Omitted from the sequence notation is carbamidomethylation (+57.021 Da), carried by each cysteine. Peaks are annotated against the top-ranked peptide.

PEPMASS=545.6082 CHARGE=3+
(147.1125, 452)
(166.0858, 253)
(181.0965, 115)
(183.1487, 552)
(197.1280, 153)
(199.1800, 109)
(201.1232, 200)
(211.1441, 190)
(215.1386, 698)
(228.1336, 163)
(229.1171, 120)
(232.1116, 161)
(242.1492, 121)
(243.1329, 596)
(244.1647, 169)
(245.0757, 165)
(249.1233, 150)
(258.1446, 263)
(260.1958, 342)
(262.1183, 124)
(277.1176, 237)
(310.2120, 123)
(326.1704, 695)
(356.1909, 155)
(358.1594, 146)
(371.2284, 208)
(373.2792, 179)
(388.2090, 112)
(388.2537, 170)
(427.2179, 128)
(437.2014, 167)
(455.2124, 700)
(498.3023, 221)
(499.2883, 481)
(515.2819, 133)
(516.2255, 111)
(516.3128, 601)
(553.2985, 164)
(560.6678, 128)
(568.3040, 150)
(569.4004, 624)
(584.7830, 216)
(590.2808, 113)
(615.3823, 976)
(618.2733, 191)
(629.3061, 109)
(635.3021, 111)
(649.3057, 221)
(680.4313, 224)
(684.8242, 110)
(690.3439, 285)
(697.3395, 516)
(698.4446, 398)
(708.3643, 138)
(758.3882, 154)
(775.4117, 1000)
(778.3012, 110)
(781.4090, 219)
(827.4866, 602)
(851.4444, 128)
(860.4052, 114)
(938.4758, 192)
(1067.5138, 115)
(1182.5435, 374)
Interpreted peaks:
147.1125 y1
183.1487 internal PI-28
201.1232 internal ID-28
211.1441 internal PI
215.1386 a2
228.1336 internal VQ
229.1171 internal ID
242.1492 internal QL
243.1329 b2
245.0757 internal DE
260.1958 y2
326.1704 internal PID
356.1909 internal VQQ
358.1594 internal IDE
371.2284 y3-17
388.2090 y6^2+
388.2537 y3
455.2124 internal EPID
498.3023 y4-18
499.2883 y4-17
516.2255 internal CVQQ
516.3128 y4
615.3823 y5
618.2733 internal PIDEY
697.3395 b6
758.3882 y6-17
775.4117 y6
778.3012 internal PIDEYC
860.4052 b7
938.4758 y7
1067.5138 y8
1182.5435 y9
Ranking: {"IEPIDEYCVQQLK": "almost certain"}
Modified residues: only the fixed ones; Chemical formula: C72H115N17O24S; Bonds covered: 10 of 12

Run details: The sample material stems from Homo sapiens. Sample details: strain: NB4; material: cells; medium: RPMI-1640; method: label-free nanoLC-MS/MS, Q Exactive, Top10 HCD. The fragmentation method was HCD.